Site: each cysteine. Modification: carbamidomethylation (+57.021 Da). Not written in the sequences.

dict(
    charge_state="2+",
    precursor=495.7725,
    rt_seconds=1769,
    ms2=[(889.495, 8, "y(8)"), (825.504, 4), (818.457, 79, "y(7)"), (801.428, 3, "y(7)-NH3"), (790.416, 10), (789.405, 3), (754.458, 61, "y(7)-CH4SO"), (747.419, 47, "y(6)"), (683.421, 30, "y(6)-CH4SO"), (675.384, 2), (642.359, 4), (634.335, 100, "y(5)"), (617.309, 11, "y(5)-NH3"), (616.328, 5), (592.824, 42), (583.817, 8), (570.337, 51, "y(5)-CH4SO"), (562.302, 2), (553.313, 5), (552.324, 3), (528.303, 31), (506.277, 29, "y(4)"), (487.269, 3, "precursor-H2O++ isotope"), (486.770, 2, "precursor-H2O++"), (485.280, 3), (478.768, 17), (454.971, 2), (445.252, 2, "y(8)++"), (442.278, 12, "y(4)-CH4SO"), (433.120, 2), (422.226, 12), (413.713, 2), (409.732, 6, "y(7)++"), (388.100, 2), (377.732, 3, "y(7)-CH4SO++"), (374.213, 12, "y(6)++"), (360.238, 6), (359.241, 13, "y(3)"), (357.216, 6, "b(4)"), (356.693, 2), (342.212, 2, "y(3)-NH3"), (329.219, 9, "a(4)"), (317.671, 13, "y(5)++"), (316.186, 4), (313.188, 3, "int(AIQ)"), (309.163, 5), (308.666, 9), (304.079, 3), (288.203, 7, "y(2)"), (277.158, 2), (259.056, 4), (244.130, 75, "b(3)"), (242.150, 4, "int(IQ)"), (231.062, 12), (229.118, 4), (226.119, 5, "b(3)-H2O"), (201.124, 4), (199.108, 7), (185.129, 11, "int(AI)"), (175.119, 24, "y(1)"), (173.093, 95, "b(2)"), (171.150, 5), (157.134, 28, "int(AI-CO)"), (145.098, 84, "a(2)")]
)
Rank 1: TAAIQM[Oxidation]AIR (confidence 99%)
PTMs: oxidation on M6 | Calculated mass: 989.5328 Da | Precursor error: -2.4 ppm | Backbone bonds with an ion: 8 of 8 | Protein's organism: Homo sapiens | Residues whose order the peaks leave open: none

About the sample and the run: Organism(s): Homo sapiens. MS2 fragmentation method: HCD.